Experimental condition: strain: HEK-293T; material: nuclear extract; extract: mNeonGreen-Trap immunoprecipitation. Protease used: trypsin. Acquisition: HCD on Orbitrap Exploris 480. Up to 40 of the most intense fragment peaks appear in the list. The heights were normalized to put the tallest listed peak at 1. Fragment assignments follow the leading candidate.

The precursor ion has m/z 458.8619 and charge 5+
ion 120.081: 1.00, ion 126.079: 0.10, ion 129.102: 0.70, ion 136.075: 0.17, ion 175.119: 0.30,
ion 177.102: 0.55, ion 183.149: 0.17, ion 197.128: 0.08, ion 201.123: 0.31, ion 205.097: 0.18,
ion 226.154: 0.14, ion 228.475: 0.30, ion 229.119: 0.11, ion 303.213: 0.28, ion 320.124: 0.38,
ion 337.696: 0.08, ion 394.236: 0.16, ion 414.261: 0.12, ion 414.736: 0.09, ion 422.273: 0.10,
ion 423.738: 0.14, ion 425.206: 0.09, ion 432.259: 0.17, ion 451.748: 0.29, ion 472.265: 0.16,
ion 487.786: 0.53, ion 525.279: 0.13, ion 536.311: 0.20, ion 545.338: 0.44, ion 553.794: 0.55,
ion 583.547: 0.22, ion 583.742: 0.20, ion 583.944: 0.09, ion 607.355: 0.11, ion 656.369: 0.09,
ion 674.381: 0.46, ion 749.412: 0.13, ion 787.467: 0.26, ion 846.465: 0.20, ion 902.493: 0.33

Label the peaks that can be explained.
175.119 = y1 +R, 303.213 = y2 +K, 432.259 = y3 +E, 545.338 = y4 +I, 674.381 = y5 +E, 337.696 = y5++, 787.467 = y6 +L, 394.236 = y6++, 902.493 = y7 +D, 451.748 = y7++, 525.279 = y8++ +F, 553.794 = y9++ +G, 226.154 = b2 +KP, 422.273 = b4 +PV, 487.786 = b9++, 536.311 = b10++ +P, 656.369 = y5-H2O, 414.261 = b8-H2O++, 177.102 = internal GF-CO, 197.128 = internal PV, 201.123 = internal DL-CO, 205.097 = internal GF, 229.119 = internal DL, 320.124 = internal GFD, 120.081 = imm. F

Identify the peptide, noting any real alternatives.
KPPVKPPTEPIGFDLEIEKR
Confidence in the match: 99%

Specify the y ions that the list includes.
y1, y2, y3, y4, y5, y6, y7, y8 and y9.

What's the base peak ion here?
Assignment for m/z 120.081: imm. F, i.e. the immonium ion of phenylalanine.

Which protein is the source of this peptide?
Targeting protein for Xklp2 (TPX2, Q9ULW0), residues 421 to 440.

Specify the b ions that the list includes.
b2, b4, b9 and b10.